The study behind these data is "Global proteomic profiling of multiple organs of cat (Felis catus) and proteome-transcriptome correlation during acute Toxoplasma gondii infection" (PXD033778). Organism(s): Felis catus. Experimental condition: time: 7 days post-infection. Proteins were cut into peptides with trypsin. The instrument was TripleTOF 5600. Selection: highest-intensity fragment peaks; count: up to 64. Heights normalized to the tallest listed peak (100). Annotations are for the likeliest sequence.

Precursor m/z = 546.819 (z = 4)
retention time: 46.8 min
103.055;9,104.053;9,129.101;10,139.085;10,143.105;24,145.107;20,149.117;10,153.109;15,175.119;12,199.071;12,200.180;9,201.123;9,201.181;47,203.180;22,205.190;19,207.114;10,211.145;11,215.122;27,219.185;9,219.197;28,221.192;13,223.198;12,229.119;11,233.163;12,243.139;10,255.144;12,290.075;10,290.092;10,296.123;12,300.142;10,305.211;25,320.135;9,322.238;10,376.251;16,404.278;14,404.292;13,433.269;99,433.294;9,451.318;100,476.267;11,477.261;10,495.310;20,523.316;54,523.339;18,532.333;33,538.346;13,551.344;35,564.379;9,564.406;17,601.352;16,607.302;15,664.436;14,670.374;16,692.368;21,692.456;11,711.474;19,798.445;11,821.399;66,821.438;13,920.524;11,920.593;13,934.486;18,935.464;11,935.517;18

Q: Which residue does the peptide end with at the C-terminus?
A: Lysine [K].

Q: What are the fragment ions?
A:
| m/z | ion |
|---|---|
| 451.318 | y1 |
| 433.269 | b1 |
| 821.399 | b4 |
| 532.333 | b2 |
| 305.211 | tag ion |
| 692.368 | b3 |
| 711.474 | y3 |
| 934.486 | b5 |
| 564.406 | y2 |

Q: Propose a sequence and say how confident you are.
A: [+304.2054]-QVC[+57.0215]EIIESPLFLK[+304.2054], probability 0.99

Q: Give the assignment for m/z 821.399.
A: The peak at m/z 821.399 belongs to b4, i.e. the first 4 residues (QVCE), charge 1+.